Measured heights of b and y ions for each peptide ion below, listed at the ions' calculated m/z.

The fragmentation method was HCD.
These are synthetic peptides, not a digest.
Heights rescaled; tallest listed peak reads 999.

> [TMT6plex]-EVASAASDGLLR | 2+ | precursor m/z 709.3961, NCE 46
- 458.309;999 <y4>
- 359.213;899 <b1>
- 175.119;869 <y1>
- 616.350;390 <b4>
- 687.387;340 <b5>
- 529.318;310 <b3>
- 960.484;160 <b8>
- 758.425;150 <b6>
- 288.203;90 <y2>
- 1017.505;80 <b9>
- 1059.579;50 <y11>
- 660.367;40 <y6>
- 889.474;40 <y9>
- 401.287;30 <y3>
- 573.336;30 <y5>
- 731.405;30 <y7>
- 802.442;30 <y8>
- 845.457;30 <b7>
- 1243.673;20 <b11>

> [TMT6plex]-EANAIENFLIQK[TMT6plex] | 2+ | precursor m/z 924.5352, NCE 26
- 504.334;999 <y2>
- 728.414;689 <b5>
- 1344.736;639 <b10>
- 1120.656;629 <y7>
- 376.276;609 <y1>
- 857.457;549 <b6>
- 615.330;500 <b4>
- 1231.652;460 <b9>
- 359.213;450 <b1>
- 991.614;450 <y6>
- 617.418;440 <y3>
- 730.502;360 <y4>
- 544.293;350 <b3>
- 1472.795;340 <b11>
- 1233.740;330 <y8>
- 430.250;320 <b2>
- 1118.568;320 <b8>
- 971.500;290 <b7>
- 1489.858;280 <y11>
- 877.571;270 <y5>
- 1304.778;240 <y9>
- 1418.820;240 <y10>

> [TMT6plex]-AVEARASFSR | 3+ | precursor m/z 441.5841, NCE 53
- 301.207;999 <b1>
- 400.276;500 <b2>
- 175.119;490 <y1>
- 529.318;340 <b3>
- 567.289;180 <y5>
- 496.251;150 <y4>
- 262.151;120 <y2>
- 600.355;90 <b4>
- 409.219;80 <y3>
- 378.732;70 <b5^2>
- 397.717;40 <y7^2>

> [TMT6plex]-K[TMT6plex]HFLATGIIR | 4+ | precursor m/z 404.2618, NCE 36
- 362.747;999 <b2^2>
- 436.281;410 <b3^2>
- 458.309;180 <y4>
- 175.119;160 <y1>
- 294.218;150 <b1^2>
- 559.356;130 <y5>
- 630.393;120 <y6>
- 288.203;110 <y2>
- 492.823;100 <b4^2>
- 242.167;70 <b2^3>
- 401.287;50 <y3>
- 587.428;40 <b1>
- 528.342;30 <b5^2>
- 291.190;20 <b3^3>
- 724.487;10 <b2>
- 743.477;10 <y7>

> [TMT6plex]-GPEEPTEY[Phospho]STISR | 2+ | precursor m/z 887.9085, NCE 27
- 642.330;999 <b4>
- 1133.487;669 <y9>
- 513.287;569 <b3>
- 287.192;470 <b1>
- 262.151;360 <y2>
- 175.119;250 <y1>
- 806.344;210 <y6>
- 969.473;190 <b7>
- 1262.530;160 <y10>
- 1488.625;150 <y12>
- 1513.666;100 <b11>
- 375.235;70 <y3>
- 563.315;60 <y5>
- 840.430;60 <b6>
- 744.816;50 <y12^2>
- 935.387;50 <y7>
- 1400.582;50 <b10>
- 1600.698;40 <b12>

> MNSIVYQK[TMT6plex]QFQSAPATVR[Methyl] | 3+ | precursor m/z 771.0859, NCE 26
- 883.991;999 <y13^2>
- 933.525;709 <y14^2>
- 802.460;390 <y12^2>
- 738.430;370 <y11^2>
- 843.468;340 <y8>
- 715.410;310 <y7>
- 557.341;300 <y5>
- 990.537;280 <y9>
- 1033.583;270 <y16^2>
- 333.123;210 <b3>
- 246.091;170 <b2>
- 1118.595;170 <y10>
- 446.207;110 <b4>
- 990.067;110 <y15^2>
- 661.360;80 <b9^2>
- 545.275;70 <b5>
- 628.378;70 <y6>
- 597.331;60 <b8^2>
- 798.924;50 <b11^2>
- 279.174;40 <y5^2>
- 1090.605;40 <y17^2>
- 189.135;30 <y1>